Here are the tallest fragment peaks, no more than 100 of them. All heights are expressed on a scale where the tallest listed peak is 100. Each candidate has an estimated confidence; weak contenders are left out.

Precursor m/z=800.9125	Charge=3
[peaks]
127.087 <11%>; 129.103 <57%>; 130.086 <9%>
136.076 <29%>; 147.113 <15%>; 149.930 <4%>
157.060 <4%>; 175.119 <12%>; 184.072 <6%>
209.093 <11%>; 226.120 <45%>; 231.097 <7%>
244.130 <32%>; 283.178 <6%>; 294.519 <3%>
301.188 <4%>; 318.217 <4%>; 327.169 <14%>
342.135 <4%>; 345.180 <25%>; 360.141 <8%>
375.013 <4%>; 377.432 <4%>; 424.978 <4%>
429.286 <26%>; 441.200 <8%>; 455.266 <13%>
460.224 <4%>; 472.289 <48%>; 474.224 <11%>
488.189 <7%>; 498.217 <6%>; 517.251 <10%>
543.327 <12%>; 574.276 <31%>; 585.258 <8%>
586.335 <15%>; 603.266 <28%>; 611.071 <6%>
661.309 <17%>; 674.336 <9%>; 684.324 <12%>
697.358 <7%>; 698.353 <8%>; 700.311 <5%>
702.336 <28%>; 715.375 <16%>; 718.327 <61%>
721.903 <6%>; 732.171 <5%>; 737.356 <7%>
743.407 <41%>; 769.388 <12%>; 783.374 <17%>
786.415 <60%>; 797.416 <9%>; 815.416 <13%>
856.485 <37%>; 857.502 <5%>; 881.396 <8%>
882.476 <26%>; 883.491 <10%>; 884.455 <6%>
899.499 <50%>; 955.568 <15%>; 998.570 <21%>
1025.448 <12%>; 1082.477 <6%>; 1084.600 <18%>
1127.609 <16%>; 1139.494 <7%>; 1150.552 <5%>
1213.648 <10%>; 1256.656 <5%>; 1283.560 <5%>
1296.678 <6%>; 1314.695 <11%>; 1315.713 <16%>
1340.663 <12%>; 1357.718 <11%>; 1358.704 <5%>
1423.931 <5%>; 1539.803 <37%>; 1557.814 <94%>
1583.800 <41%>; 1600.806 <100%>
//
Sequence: none found
Precursor neutral mass: 2399.716 Da

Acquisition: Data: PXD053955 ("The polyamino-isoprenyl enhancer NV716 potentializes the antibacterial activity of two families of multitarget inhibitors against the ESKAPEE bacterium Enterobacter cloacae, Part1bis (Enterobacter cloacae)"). Organism: Enterobacter cloacae. Sample details: strain: ATCC 23355; material: cell lysate; extract: streptavidin enrichment of click-labelled proteins. The proteins had been digested by trypsin. Instrument | Q Exactive Plus. The peak lists were processed by MaxQuant, which moves fragments of known charge to their 1+ m/z.